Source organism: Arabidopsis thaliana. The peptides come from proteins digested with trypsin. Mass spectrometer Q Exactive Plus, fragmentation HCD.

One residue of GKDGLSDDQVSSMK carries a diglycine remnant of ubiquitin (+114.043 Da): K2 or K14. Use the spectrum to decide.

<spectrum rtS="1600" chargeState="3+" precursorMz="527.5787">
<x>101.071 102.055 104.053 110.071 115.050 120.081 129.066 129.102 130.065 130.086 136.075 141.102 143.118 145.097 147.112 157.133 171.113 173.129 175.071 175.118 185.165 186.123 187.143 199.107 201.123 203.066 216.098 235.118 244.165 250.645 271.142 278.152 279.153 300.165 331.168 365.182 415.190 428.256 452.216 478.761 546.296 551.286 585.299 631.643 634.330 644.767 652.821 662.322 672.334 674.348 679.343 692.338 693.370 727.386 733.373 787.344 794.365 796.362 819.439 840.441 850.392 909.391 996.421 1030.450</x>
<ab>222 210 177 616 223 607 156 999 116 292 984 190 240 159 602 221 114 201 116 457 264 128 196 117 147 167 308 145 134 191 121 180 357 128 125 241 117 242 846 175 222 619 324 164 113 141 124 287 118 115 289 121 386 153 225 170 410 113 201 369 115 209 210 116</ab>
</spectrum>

The modified site is K2, giving GK(+114.04)DGLSDDQVSSMK. There is a fit between y_1 at 147.112, y_4 at 452.216 and y_5 at 551.286 and K2, and none between y_1 at 147.112, y_4 at 452.216 and y_5 at 551.286 and K14.

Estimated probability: 99%
Matched peaks:
| m/z | ion |
|---|---|
| 147.11 | y_1 +K |
| 278.15 | y_2 +M |
| 365.18 | y_3 +S |
| 452.22 | y_4 +S |
| 551.29 | y_5 +V |
| 679.34 | y_6 +Q |
| 794.37 | y_7 +D |
| 909.39 | y_8 +D |
| 996.42 | y_9 +S |
| 300.17 | b_2 +GK(+114.04) |
| 415.19 | b_3 +D |
| 585.30 | b_5 +GL |
| 672.33 | b_6 +S |
| 787.34 | b_7 +D |
| 1030.45 | b_9 +DQ |
| 129.10 | y_1-H2O |
| 130.09 | y_1-NH3 |
| 662.32 | y_6-NH3 |
| 331.17 | y_6-H2O(2+) |
| 101.07 | immonium Q |
| 104.05 | immonium M |